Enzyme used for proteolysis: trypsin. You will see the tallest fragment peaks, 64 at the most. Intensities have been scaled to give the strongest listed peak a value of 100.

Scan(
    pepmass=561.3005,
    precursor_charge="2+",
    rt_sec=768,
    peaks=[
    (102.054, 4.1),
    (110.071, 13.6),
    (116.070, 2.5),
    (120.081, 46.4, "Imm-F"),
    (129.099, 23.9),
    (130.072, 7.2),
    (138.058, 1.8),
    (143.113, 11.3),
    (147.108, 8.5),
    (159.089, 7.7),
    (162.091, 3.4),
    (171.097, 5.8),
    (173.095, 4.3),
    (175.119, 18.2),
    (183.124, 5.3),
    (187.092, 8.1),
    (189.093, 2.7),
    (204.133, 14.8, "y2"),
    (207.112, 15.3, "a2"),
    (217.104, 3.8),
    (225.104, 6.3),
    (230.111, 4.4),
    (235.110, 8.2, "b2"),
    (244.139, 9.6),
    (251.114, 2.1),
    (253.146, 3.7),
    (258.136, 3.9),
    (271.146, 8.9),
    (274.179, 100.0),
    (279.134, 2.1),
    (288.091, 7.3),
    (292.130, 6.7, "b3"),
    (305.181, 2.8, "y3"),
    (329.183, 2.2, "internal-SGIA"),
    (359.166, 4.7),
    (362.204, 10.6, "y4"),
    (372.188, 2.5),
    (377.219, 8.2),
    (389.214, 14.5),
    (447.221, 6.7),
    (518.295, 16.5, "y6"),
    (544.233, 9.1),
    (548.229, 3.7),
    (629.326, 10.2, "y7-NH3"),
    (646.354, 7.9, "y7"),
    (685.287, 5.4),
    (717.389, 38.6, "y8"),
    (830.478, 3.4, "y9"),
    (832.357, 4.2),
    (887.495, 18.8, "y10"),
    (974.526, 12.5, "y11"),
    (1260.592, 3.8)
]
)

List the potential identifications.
{"FSGIAQGVGTGK": "99%"}

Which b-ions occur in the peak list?
b2 and b3.

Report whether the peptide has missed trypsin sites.
Zero missed sites.

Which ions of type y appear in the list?
y2, y3, y4, y6, y7, y8, y9, y10 and y11.